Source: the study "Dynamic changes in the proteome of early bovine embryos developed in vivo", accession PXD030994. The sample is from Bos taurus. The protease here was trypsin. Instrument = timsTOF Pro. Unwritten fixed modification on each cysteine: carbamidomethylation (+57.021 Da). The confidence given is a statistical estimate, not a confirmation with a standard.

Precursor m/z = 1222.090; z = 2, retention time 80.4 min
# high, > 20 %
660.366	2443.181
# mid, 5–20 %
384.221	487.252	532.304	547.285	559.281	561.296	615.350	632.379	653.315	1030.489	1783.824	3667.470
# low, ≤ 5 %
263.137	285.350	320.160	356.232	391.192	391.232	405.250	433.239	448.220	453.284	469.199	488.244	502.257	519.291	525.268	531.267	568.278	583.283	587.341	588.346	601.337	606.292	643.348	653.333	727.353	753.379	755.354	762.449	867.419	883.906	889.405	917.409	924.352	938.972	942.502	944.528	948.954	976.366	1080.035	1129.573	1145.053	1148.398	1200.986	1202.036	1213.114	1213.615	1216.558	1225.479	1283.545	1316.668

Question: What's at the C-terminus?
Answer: Lysine, symbol K.

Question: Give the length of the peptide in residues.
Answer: Residues: 21.

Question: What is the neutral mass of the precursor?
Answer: A neutral mass of 2442.165 Da follows from (m/z − 1.00728) × 2.

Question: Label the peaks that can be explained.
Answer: [(525.268, "y4+"), (653.333, "y5+"), (867.419, "y7+"), (1030.489, "y8+"), (1216.558, "y9+"), (1783.824, "y15+"), (948.954, "y16++"), (1080.035, "y18++"), (384.221, "b4+"), (547.285, "b5+"), (660.366, "b6+"), (942.502, "b9+"), (883.906, "y15-NH3++"), (643.348, "b6-NH3+"), (519.291, "a5+"), (632.379, "a6+"), (1213.114, "prec-H2O++"), (2443.181, "prec+"), (1213.615, "prec-H2O++ 13C")]

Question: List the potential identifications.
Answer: GVQVYLPGQGEVWYDVQSYQK (confidence 99%)